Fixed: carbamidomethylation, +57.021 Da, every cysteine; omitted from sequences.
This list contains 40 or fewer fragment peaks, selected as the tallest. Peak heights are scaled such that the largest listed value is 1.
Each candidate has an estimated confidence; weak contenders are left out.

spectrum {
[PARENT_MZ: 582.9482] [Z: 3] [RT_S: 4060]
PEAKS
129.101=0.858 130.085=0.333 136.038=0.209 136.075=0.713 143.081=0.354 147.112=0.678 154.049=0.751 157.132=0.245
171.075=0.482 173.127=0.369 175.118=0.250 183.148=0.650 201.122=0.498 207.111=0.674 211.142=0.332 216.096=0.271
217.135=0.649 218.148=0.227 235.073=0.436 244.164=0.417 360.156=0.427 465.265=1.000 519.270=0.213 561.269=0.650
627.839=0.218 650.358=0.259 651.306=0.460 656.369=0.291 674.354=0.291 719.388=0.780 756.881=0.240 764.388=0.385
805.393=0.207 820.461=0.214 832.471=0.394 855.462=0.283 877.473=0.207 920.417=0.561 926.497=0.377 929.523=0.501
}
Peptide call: SM[Oxidation]EESLQAAQHSITAK
Estimated probability: 90%
Elemental formula: C71H119N21O28S
Mass error: -1.5 ppm
Cleavages seen: 7 of 15
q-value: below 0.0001
From protein: Kinectin 1 (KTN1, A0A671USX8)
Position in protein: 803-818
Precursor neutral mass: 1745.823 Da
Order not shown by the fragments: S1-M2, S5-Q7, A9-Q10, H11-T14
Fragment annotation:
y1-H2O: 129.10
y1-NH3: 130.09
y1: 147.11
b2-CH4SO: 171.08
y2-NH3: 201.12
y2: 218.15
b2: 235.07
y10-NH3²⁺: 519.27
y12²⁺: 627.84
y6: 656.37
y14²⁺: 756.88
y8: 855.46
y9: 926.50

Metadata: The origin of the sample is Sparus aurata. Recorded for this sample: material: skin mucus; treatment: hypoxia. Protein cleavage by trypsin. Mass spectrometer: Q Exactive.